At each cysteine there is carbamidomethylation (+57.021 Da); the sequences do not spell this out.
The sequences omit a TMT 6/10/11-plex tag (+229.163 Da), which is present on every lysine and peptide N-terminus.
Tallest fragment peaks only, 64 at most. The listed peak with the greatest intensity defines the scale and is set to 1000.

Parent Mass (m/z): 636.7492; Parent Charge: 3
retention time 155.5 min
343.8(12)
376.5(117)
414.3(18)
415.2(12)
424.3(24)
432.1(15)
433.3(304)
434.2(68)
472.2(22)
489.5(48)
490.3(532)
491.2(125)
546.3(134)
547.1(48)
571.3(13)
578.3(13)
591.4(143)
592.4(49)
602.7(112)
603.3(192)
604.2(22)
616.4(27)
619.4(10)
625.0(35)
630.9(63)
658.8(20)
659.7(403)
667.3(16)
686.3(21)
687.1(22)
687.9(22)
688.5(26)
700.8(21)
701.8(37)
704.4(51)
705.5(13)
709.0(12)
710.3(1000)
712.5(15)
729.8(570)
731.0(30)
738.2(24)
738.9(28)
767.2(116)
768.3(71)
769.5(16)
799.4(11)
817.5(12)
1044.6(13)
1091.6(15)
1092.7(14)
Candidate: AIPGVTPLLILTGGK (prob. 99%)
PTMs: only the fixed ones; Chemical formula: C84[13C]8H160N18[15N]2O22; Calculated monoisotopic mass: 1907.2225 Da; Matched intensity: 80%; Backbone bonds with an ion: 6 of 14; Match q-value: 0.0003; Protein: DUF218 domain (PAPYR_1588, A0ABQ8URY1); Position in protein: 95-109; Species: Paratrimastix pyriformis; Measured neutral mass: 1907.226 Da
Annotated peaks:
424.3 → b7-H2O^2+
433.3 → y2
434.2 → y2 13C
472.2 → y3-H2O
490.3 → y3
491.2 → y3 13C
546.3 → b9^2+
591.4 → y4
592.4 → y4 13C
603.3 → b10^2+
630.9 → p-H2O^3+
659.7 → b11^2+
704.4 → y5
705.5 → y5 13C
710.3 → b12^2+
729.8 → b13-H2O^2+
767.2 → b14^2+
1091.6 → b9

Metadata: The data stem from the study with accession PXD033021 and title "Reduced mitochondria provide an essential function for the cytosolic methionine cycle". The biological source of the sample is Paratrimastix pyriformis. Sample conditions: material: cells; tmt channels: differential centrifugation subcellular fractions (LOPIT). The peptides come from proteins digested with trypsin. The fragmentation method was CID, and the measurements were made on Orbitrap Fusion. Expect fragment mass errors of up to 0.5 m/z.